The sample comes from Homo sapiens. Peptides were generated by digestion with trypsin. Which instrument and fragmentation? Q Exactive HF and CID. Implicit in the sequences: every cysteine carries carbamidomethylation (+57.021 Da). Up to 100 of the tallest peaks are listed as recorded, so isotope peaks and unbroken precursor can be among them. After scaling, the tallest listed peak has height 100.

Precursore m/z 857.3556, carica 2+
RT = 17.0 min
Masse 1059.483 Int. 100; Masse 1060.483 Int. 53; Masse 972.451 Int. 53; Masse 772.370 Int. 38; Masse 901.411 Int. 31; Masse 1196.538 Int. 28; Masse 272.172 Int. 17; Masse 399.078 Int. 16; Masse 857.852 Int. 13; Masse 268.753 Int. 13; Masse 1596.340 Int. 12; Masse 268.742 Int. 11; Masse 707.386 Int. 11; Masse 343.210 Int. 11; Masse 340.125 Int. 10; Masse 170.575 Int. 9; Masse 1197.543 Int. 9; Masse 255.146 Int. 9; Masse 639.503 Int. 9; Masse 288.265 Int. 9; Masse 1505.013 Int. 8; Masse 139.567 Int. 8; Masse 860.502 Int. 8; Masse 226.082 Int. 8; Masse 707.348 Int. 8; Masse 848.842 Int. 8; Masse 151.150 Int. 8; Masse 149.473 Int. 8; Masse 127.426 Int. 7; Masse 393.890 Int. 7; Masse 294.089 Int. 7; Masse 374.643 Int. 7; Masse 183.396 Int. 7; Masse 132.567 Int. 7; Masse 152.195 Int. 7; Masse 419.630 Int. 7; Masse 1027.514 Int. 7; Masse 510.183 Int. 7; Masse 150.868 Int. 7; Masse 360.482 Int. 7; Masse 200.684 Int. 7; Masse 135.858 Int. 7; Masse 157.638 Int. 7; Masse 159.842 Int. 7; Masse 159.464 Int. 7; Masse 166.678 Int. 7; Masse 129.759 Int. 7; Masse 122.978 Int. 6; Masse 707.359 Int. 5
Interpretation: ENNCHSAENNSNAPR
Estimated probability: 99%
Mods: only the fixed ones | Formula: C64H100N26O28S | Theoretical neutral mass: 1712.6921 Da | Mass error: +2.6 ppm | Backbone bonds with an ion: 7 of 14 | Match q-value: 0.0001 | Residues the ladder does not order: E1-C4, N9-N12, P14-R15
Peak assignments: 226.08 b2-H2O; 255.15 y2-NH3; 272.17 y2; 340.13 b3-H2O; 343.21 y3; 772.37 y7; 848.84 p-NH3^2; 901.41 y8; 972.45 y9; 1059.48 y10; 1060.48 y10 iso1; 1196.54 y11; 1197.54 y11 iso1